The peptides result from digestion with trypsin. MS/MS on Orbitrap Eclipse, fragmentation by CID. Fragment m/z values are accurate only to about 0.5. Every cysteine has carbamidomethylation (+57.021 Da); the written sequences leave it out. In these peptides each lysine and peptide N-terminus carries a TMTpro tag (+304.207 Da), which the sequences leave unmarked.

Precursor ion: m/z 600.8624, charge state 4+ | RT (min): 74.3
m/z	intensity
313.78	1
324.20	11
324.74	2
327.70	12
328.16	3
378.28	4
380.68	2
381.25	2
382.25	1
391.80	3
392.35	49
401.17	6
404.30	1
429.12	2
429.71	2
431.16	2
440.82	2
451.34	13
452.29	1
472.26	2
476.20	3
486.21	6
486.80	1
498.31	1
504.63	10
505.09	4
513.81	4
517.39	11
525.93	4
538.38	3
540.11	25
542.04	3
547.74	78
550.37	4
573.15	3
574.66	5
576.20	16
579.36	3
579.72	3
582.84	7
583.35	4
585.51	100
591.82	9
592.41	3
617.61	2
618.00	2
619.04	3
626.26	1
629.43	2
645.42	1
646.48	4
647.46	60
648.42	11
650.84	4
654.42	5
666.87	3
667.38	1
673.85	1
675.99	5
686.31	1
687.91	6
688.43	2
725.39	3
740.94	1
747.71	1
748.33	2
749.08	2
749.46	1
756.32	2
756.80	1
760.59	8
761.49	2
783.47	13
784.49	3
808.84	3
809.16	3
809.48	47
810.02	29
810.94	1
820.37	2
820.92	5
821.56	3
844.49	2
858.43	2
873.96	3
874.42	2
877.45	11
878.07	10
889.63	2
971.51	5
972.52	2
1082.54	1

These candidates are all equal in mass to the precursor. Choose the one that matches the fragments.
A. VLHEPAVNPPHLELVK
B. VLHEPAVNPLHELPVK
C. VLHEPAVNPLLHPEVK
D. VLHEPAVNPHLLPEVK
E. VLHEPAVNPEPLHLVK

B; VLHEPAVNPLHELPVK.

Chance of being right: 99%
Ions assigned: y3++ at 324.20 | b3++ at 327.70 | b4++ at 392.35 | y1+ at 451.34 | y1+ M+1 at 452.29 | b11+++ at 504.63 | b2+ at 517.39 | y12+++ at 540.11 | b12+++ at 547.74 | y2+ at 550.37 | b8++ at 582.84 | b13+++ at 585.51 | y8++ at 619.04 | y3+ at 647.46 | y3+ M+1 at 648.42 | b3+ at 654.42 | y9++ at 675.99 | b10++ at 687.91 | y4+ at 760.59 | y4+ M+1 at 761.49 | b4+ at 783.47 | b4+ M+1 at 784.49 | y12++ at 809.48 | b13++ at 877.45 | y5+ at 889.63